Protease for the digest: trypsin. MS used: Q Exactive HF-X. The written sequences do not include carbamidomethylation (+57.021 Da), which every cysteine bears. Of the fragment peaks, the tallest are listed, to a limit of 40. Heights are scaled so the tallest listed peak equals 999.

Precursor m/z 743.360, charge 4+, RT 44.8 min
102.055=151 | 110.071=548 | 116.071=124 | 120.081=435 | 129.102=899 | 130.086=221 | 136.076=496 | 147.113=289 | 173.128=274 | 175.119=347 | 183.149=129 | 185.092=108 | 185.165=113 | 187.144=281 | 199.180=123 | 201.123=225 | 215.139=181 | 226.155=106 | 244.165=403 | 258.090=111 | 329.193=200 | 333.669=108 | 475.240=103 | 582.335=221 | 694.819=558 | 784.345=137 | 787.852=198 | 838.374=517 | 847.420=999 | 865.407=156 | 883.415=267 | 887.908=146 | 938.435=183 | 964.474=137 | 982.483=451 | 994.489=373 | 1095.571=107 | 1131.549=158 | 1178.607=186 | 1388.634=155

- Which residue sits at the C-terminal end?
  Arginine, i.e. R.

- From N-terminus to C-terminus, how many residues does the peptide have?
  25 residues.

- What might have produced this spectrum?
  - LTDSEHTVVLTVTGEPCHFPFQYHR: firm

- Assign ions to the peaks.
  imm E: 102.06
imm H: 110.07
imm F: 120.08
imm Y: 136.08
internal TV-CO: 173.13
y1: 175.12
a2: 187.14
internal TV: 201.12
b2: 215.14
internal PC: 258.09
y3: 475.24
y10^2: 694.82
b7: 784.35
y12^2: 787.85
y13^2: 838.37
y6: 847.42
b8-H2O: 865.41
b8: 883.42
y14^2: 887.91
y15^2: 938.44
b9-H2O: 964.47
b9: 982.48
y7: 994.49
b10: 1095.57
y8: 1131.55
b11-H2O: 1178.61
y10: 1388.63

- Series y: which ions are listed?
  y1, y3, y6, y7, y8, y10, y12, y13, y14 and y15.